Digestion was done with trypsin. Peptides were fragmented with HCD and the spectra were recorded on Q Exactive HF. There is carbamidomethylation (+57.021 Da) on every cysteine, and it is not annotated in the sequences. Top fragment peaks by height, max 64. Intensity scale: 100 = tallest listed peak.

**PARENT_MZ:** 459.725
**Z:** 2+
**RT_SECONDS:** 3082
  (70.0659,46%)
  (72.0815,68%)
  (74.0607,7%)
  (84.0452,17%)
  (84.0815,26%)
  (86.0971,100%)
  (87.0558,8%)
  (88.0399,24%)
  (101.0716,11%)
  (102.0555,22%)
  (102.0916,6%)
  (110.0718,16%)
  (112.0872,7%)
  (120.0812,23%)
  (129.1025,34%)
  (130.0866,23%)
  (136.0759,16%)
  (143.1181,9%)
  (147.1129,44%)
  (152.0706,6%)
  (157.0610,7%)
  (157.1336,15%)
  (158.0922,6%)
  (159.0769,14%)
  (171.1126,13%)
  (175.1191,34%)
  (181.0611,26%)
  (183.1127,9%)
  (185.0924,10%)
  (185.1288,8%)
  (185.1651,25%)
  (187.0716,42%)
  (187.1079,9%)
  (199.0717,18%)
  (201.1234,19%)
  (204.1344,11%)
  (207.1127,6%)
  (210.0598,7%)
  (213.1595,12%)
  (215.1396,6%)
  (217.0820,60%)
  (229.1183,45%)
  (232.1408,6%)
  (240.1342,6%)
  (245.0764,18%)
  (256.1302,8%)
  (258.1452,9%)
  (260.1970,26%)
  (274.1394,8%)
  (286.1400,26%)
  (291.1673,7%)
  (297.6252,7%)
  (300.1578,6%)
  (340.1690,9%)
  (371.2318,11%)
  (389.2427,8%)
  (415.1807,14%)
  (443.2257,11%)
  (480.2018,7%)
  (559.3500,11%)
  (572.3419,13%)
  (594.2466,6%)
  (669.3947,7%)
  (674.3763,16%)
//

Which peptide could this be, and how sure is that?
DEDGLEIK, very high, 98%

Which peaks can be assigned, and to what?
147.1129 [y1], 260.1970 [y2], 389.2427 [y3], 559.3500 [y5], 674.3763 [y6], 245.0764 [b2], 129.1025 [y1-H2O], 130.0866 [y1-NH3], 371.2318 [y3-H2O], 88.0399 [a1], 217.0820 [a2], 286.1400 [int. DGL], 300.1578 [int. GLE], 415.1807 [int. EDGL], 84.0452 [Imm-E-H2O], 84.0815 [Imm-K-NH3], 86.0971 [Imm-L/I], 102.0555 [Imm-E]

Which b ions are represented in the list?
b2.

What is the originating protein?
peptidylprolyl isomerase (fkb-5, Q95Q60, Caenorhabditis elegans), residues 62 to 69.

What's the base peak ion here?
m/z 86.0971 is Imm-L/I: the immonium ion of leucine or isoleucine.

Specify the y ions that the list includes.
y1, y2, y3, y5 and y6.